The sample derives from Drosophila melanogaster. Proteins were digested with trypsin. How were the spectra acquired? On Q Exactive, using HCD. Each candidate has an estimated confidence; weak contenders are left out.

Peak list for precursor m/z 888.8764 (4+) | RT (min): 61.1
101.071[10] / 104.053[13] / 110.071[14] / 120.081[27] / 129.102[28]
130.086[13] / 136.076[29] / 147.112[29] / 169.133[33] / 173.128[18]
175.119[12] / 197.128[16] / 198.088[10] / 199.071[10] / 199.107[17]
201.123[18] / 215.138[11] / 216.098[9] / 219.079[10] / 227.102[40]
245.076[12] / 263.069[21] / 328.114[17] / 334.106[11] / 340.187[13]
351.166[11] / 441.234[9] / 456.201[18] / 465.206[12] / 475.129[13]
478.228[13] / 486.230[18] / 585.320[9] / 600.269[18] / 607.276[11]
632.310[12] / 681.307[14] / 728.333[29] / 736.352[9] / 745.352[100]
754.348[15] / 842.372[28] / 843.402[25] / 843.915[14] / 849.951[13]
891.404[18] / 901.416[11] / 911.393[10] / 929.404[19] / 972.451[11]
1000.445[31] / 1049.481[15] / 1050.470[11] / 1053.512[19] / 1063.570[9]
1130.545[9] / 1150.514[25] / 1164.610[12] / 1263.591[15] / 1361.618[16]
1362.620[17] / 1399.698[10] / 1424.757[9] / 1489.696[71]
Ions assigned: {"101.071": "Q immonium", "104.053": "M immonium", "110.071": "H immonium", "120.081": "F immonium", "129.102": "y1-H2O", "130.086": "y1-NH3", "147.112": "y1", "169.133": "int PV-CO", "197.128": "int PV", "199.107": "int PE-CO", "215.138": "int IT", "227.102": "int PE", "245.076": "int DE", "263.069": "int DM[Oxidation]", "328.114": "int DDP", "340.187": "int PEI", "441.234": "int PEIT", "456.201": "b8-H2O(2+)", "465.206": "b8(2+)", "475.129": "int DEDD", "478.228": "y4", "486.230": "b4", "600.269": "b5", "607.276": "y5", "632.310": "y11(2+)", "728.333": "b6", "736.352": "y13-H2O(2+)", "745.352": "y13(2+)", "754.348": "y6", "842.372": "b7", "843.402": "y15(2+)", "891.404": "y7", "901.416": "a8", "911.393": "b8-H2O", "929.404": "b8", "972.451": "a9", "1000.445": "b9", "1049.481": "y9", "1150.514": "y10", "1263.591": "y11", "1489.696": "y13"}
Match: ERAENQNSAMDM[Oxidation]DEDDPVPEITSAHFEEAMK [55%]; or ERAENQNSAM[Oxidation]DMDEDDPVPEITSAHFEEAMK [45%]
These differ only in where the modification sits.